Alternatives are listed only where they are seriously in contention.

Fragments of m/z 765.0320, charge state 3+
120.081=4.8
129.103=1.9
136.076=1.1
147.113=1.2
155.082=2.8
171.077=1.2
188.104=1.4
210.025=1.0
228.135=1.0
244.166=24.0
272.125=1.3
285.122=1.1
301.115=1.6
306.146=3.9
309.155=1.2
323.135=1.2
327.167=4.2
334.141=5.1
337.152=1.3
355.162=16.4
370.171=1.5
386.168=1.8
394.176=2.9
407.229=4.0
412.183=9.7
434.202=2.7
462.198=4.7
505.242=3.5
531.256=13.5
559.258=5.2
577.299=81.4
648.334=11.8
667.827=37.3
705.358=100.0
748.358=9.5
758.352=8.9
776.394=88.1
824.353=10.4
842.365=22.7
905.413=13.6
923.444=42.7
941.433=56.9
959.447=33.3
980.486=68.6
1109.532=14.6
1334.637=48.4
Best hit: GVDGQTGSGTVPGAEGFAGAP[Oxidation]GYPK [0.75]
Observed mass: 2292.074 Da
Fragment annotation: 120.081 (immonium F), 129.103 (a2), 136.076 (immonium Y), 147.113 (y1), 155.082 (PG internal), 171.077 (P[Oxidation]G internal), 244.166 (y2), 272.125 (b3), 301.115 (DGQ internal), 334.141 (EGF internal), 355.162 (PGAE internal), 407.229 (y3), 412.183 (PGAEG internal), 577.299 (y5), 648.334 (y6), 667.827 (y14^2), 705.358 (y7), 776.394 (y8), 842.365 (b10-18), 941.433 (b11-18), 959.447 (b11), 980.486 (y10), 1109.532 (y11), 1334.637 (y14)

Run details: The sample material stems from Homo sapiens. Sample details: clinical group: ovarian cancer metastasis; extract: ECM enrichment, urea solubilization, trypsin digest. Digest: trypsin. Instrument used: Q Exactive.